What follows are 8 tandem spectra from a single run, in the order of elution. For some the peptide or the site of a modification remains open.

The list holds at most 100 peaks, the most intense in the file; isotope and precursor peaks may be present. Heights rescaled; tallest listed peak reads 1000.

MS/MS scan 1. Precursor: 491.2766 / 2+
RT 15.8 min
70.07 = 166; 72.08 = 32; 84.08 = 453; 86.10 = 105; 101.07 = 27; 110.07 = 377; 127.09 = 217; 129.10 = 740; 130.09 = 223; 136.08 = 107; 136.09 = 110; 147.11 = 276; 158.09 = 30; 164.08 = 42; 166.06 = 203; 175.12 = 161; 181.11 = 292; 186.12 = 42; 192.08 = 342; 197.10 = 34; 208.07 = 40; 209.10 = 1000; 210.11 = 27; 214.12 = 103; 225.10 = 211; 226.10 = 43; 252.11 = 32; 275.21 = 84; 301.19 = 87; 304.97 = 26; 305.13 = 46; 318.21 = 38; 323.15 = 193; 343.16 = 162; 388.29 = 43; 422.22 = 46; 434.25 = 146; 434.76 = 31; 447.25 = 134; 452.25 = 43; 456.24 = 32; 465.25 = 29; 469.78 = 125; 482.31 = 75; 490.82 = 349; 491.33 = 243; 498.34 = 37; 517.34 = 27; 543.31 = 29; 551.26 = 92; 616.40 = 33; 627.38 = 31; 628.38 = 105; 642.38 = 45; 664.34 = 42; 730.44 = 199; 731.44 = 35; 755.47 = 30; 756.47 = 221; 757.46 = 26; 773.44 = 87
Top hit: HAQQELKK
Reliability: 85%
Marked peaks: b2 (209.10), y1-H2O (129.10), immonium K-NH3 (84.08), immonium H (110.07), a2 (181.11), y1 (147.11), y1-NH3 (130.09), immonium L/I (86.10), y2 (275.21), y3 (388.29), y5-H2O (627.38), y4 (517.34), b2 isotope (210.11), immonium Q (101.07)

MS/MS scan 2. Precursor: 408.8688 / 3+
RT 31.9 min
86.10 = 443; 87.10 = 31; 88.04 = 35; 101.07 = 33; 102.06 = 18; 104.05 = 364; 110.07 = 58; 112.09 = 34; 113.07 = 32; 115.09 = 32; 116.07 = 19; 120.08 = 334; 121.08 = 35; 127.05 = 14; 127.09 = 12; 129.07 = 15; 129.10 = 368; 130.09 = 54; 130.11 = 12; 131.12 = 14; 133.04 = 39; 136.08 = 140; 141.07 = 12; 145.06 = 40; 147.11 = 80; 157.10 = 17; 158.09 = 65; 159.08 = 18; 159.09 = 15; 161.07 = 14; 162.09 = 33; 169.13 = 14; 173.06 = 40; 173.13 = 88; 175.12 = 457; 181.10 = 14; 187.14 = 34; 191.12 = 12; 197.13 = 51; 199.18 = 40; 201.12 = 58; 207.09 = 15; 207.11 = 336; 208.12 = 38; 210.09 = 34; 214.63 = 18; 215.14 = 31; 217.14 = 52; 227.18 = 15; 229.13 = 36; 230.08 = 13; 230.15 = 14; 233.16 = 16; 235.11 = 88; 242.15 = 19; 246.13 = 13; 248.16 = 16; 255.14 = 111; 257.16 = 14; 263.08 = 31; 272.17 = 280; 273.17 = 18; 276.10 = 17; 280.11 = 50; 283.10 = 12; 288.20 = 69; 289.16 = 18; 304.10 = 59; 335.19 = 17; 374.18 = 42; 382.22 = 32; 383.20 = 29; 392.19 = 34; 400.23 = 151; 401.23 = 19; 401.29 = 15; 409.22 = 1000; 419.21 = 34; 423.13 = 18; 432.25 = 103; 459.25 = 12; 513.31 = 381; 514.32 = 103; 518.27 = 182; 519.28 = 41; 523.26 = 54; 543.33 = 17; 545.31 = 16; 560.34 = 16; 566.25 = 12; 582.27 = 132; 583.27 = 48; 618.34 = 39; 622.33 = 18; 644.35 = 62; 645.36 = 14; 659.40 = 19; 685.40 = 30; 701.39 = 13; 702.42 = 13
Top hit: C(+57.02)FDELKPSTK
Reliability: 95%
Marked peaks: immonium L/I (86.10), y1-H2O (129.10), immonium F (120.08), y4 (432.25), y1 (147.11), y1-NH3 (130.09), a2 (280.11), a1 (133.04), immonium F isotope (121.08), immonium D (88.04), immonium L/I isotope (87.10), y2-NH3++ (116.07), immonium E (102.06), b3 (423.13), y3 (335.19), y2 (248.16), y5 (560.34), y3-H2O++ (159.09), y2-H2O (230.15), y1-H2O isotope (130.11), y8++ (459.25)
Likely also present: DGMLQPR, 2+, precursor 408.70. Ions: b2 (173.06), y1 (175.12), y2 (272.17), b3 (304.10), y3 (400.23), y4 (513.31), y5 (644.35)

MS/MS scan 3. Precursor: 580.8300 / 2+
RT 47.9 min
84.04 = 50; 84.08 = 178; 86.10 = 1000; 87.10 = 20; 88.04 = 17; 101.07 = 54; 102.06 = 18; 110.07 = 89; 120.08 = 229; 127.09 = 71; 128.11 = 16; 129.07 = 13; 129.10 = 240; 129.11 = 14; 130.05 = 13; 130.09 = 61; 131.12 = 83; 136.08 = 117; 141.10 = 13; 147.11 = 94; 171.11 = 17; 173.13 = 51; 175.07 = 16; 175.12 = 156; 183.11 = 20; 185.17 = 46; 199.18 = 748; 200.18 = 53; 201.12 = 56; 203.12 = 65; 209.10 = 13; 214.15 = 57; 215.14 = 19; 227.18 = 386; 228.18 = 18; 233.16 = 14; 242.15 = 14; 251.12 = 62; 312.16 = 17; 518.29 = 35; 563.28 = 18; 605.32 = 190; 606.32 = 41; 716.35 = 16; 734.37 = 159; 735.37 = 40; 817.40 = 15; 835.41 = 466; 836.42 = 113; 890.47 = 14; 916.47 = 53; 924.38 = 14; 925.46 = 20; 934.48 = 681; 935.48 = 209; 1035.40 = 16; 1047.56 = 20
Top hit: no reliable match

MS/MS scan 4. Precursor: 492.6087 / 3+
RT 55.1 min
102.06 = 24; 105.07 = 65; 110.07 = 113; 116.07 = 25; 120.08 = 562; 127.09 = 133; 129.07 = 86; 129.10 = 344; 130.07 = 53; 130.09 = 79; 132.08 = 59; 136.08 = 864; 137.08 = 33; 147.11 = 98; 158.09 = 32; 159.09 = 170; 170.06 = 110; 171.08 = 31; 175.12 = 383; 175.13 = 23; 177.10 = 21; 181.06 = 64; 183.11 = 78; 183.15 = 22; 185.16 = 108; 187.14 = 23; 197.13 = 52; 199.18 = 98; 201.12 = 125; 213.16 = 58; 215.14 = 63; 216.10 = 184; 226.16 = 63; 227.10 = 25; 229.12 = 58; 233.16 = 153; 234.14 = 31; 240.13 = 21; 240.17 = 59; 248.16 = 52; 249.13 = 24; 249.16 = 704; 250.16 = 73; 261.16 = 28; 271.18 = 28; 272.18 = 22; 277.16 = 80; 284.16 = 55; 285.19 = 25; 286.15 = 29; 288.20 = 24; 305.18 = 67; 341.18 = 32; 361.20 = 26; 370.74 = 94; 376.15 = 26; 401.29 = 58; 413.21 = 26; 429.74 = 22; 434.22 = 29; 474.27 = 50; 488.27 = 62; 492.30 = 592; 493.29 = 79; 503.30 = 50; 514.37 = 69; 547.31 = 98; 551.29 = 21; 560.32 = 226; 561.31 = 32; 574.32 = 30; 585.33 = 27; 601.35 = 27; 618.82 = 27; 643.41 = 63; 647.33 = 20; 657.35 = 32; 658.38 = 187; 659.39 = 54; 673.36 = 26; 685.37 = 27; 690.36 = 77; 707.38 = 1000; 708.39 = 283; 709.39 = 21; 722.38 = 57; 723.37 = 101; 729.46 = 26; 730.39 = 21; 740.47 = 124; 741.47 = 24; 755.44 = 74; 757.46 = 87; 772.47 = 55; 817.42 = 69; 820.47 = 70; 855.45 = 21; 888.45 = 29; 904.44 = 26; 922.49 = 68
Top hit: SQIPKDFILEASK
Reliability: 90%
Marked peaks: immonium F (120.08), y1-H2O (129.10), b2 (216.10), y1 (147.11), y5 (547.31), y1-NH3 (130.09), y8 (922.49), y3 (305.18), y2 (234.14), y10++ (574.32), y4 (434.22), immonium E (102.06)
Likely also present: GADPEILLR, 2+, precursor 492.28. Ions: b2 (129.07), y1 (175.12), y2 (288.20), y3 (401.29), y4 (514.37), y5 (643.41), y6 (740.47)

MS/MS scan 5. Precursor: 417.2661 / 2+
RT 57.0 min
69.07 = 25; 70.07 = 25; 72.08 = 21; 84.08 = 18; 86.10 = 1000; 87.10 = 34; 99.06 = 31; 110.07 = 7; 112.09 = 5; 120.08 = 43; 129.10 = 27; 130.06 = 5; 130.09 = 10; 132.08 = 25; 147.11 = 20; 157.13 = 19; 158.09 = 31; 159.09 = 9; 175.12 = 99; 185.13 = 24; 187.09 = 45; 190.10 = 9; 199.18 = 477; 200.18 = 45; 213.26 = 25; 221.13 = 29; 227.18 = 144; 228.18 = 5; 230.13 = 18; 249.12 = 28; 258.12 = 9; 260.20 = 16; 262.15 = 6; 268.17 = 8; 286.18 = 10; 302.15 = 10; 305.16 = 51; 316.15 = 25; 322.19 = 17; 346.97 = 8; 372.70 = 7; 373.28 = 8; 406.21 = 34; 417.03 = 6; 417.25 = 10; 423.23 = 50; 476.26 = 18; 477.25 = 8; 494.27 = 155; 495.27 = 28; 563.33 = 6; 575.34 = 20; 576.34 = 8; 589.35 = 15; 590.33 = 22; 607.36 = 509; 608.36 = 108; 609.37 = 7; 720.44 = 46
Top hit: IILATFR
Reliability: 98%
Marked peaks: immonium L/I (86.10), y5 (607.36), a2 (199.18), y4 (494.27), b2 (227.18), y5 isotope (608.36), y1 (175.12), y2-NH3 (305.16), y3 (423.23), y6 (720.44), a2 isotope (200.18), immonium F (120.08), y3-NH3 (406.21), immonium L/I isotope (87.10), y1-NH3 (158.09), int. TF-CO (221.13), y4 isotope (495.27), int. TF (249.12), int. LA (185.13), y5-NH3 (590.33), int. LA-CO (157.13), y4-H2O (476.26), y2 (322.19), y5-H2O (589.35), int. LAT (286.18), int. LAT-H2O (268.17), y5 2nd isotope (609.37), b2 isotope (228.18), immonium R-NH3 (112.09)

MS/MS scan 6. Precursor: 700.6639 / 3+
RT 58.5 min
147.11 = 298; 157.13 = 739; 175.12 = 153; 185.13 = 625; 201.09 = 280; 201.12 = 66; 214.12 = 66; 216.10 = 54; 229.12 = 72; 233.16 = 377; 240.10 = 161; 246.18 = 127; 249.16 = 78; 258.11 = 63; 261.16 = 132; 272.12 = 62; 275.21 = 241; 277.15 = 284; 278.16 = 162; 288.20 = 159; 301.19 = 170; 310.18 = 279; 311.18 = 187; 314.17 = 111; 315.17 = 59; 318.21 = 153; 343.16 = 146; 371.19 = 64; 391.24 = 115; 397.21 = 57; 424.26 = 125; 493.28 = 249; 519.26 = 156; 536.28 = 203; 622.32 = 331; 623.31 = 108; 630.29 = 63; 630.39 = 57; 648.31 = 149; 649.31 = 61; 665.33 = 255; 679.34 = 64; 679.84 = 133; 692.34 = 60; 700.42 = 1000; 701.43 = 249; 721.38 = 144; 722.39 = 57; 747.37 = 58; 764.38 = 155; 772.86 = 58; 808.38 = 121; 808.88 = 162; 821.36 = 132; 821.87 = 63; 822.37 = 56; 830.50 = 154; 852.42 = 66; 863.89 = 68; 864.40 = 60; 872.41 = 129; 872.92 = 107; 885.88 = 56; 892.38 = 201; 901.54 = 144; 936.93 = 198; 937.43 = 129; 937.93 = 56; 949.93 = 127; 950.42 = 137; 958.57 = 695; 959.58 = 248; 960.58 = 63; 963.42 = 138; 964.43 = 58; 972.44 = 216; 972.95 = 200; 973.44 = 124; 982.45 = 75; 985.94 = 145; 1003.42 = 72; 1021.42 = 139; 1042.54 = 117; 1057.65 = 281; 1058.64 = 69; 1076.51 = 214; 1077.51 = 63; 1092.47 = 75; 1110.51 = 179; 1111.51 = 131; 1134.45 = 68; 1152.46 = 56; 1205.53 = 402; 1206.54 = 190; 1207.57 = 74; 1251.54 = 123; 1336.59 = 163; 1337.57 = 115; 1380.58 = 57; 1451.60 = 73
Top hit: none found

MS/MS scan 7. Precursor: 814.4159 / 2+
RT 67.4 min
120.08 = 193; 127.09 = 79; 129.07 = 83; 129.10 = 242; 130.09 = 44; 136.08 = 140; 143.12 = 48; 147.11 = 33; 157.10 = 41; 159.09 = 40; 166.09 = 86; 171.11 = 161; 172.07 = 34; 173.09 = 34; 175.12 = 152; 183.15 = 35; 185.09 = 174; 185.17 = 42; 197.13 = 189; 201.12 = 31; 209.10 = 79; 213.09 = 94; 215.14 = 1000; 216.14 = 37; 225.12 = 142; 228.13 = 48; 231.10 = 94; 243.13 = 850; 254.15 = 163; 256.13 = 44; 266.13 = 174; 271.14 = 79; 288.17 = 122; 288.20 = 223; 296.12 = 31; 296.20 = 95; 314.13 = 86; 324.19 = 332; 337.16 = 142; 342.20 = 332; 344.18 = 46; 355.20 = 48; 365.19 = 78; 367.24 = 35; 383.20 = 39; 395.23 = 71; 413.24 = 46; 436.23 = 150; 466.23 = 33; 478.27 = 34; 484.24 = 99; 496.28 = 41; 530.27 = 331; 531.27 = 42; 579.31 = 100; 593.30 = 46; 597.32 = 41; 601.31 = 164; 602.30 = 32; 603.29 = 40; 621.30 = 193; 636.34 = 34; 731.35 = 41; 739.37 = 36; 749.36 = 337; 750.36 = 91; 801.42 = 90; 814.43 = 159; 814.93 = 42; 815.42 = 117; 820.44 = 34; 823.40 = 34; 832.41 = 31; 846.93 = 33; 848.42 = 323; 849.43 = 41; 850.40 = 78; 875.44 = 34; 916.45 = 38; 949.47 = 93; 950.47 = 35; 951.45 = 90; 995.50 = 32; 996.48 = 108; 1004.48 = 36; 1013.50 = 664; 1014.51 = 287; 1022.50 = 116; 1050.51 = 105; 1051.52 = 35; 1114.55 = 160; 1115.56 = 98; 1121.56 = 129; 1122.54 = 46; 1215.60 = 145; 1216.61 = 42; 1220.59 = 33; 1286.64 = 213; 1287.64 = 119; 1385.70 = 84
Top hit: no reliable match

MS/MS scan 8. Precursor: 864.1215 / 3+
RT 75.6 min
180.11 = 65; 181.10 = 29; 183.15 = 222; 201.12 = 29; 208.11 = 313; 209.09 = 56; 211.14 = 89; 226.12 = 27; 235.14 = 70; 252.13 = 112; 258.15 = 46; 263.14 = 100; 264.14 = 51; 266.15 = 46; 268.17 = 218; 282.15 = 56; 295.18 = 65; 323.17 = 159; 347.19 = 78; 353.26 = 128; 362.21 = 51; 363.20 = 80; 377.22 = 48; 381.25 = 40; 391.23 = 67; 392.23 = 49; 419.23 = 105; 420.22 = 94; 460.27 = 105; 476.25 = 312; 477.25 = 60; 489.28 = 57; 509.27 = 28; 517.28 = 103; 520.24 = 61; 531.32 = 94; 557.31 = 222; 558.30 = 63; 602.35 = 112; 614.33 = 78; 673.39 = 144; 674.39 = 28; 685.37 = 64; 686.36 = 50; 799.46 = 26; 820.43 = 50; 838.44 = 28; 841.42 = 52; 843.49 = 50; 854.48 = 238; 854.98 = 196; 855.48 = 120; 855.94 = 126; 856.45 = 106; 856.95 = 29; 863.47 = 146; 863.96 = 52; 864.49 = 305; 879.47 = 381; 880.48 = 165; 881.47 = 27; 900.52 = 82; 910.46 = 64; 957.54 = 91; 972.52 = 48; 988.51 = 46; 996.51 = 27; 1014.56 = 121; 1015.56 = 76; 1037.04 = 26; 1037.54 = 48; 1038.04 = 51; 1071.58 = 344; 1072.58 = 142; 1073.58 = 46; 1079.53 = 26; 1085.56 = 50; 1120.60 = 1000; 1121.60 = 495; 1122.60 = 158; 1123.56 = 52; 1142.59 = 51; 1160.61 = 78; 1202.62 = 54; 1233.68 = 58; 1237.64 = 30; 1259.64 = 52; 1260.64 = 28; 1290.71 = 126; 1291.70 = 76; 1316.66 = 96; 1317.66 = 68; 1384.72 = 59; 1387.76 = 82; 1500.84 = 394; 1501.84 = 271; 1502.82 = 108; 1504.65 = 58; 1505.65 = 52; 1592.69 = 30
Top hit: unidentified
Seems to contain ions of: QPPIGIPLTYTQLER, 2+, precursor 863.48. Ions: b2 (226.12), b3 (323.17), y7 (910.46), y9 (1120.60), y10 (1233.68), y11 (1290.71), y13 (1500.84)

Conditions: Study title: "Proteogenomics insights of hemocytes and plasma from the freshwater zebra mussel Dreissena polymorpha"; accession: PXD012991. Material from Dreissena polymorpha was analysed. The protease used was trypsin. The mass spectrometer was Q Exactive.